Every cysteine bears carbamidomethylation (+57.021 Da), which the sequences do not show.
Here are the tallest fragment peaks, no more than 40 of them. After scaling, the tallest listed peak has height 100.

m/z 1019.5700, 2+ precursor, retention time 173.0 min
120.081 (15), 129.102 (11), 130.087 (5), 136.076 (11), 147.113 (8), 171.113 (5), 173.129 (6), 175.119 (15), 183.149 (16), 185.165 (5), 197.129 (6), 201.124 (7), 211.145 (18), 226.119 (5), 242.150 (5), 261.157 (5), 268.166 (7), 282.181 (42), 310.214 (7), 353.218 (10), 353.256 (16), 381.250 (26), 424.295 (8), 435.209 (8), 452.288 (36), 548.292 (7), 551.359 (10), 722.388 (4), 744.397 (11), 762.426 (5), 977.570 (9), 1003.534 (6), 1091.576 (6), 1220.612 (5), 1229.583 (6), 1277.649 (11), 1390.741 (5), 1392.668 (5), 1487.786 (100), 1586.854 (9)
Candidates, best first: {"AVPLAVPLGQ[Deamidated]TEVFQALQR": "98%"}
Mods: deamidation on Q10
Formula: C93H152N24O27
Cleavages seen: 10 of 18
Source protein: THO complex subunit 6 (THOC6, Q86W42)
Location: 4-22
Species: Homo sapiens
Observed mass: 2037.125 Da
Residues the ladder does not order: A1-V2, G9-Q10, T11-V13, F14-Q18
Ions assigned: 1487.786: y13; 282.181: internal PLA; 452.288: b5; 381.250: b4; 211.145: internal PL; 353.256: a4; 183.149: internal PL-CO; 120.081: immonium F; 175.119: y1; 1277.649: y11; 744.397: y13^2; 551.359: b6; 1586.854: y14; 424.295: a5; 268.166: b3; 310.214: internal VPL; 1091.576: y9; 197.129: internal VP; 242.150: internal LQ; 171.113: b2; 762.426: y6; 1390.741: y12

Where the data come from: The biological source of the sample is Homo sapiens. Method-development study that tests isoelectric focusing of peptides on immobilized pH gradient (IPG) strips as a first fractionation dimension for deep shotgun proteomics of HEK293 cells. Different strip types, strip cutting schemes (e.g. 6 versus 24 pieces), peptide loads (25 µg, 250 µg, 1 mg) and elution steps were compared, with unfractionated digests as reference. Experimental condition: run type: fraction series; strain: HEK293; material: cells; dose: 250 µg peptide; fraction: 05. The protein sample was treated with trypsin for digestion. Tandem mass spectra were obtained by HCD.